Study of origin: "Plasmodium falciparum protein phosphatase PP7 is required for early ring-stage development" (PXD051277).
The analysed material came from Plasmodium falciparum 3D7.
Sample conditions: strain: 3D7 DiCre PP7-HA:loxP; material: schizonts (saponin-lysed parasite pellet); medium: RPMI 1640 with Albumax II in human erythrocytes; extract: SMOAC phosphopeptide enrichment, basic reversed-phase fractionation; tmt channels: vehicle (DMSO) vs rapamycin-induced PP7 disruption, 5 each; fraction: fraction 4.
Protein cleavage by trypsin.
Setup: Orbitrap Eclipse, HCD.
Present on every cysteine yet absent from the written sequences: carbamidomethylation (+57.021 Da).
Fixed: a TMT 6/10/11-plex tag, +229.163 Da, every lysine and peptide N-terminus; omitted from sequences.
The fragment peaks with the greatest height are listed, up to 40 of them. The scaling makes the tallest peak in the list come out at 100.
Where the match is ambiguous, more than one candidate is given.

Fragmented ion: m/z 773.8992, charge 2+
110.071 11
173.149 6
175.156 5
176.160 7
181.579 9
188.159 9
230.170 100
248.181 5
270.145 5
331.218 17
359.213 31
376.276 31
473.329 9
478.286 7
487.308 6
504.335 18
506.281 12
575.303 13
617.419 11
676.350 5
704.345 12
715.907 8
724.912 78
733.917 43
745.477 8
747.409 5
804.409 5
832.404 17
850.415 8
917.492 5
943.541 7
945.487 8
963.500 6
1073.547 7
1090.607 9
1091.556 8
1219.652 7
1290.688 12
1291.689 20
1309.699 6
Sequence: EFS(+79.97)EQIQK
How sure: 99%
Calculated mass: 1545.7846 Da
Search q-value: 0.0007
Organism: Plasmodium falciparum
Observed mass: 1545.784 Da
Residues the ladder does not order: S3-E4
Fragment matches: 230.170 is intact tag; 724.912 is parent-98^2; 359.213 is b1; 376.276 is y1; 504.335 is y2; 832.404 is b5-98; 331.218 is a1; 575.303 is b3-98; 704.345 is b4-98; 506.281 is b2; 617.419 is y3; 1090.607 is y7-98; 945.487 is b6-98; 745.477 is y4; 943.541 is y6-98; 1073.547 is b7-98; 478.286 is a2; 487.308 is y2-17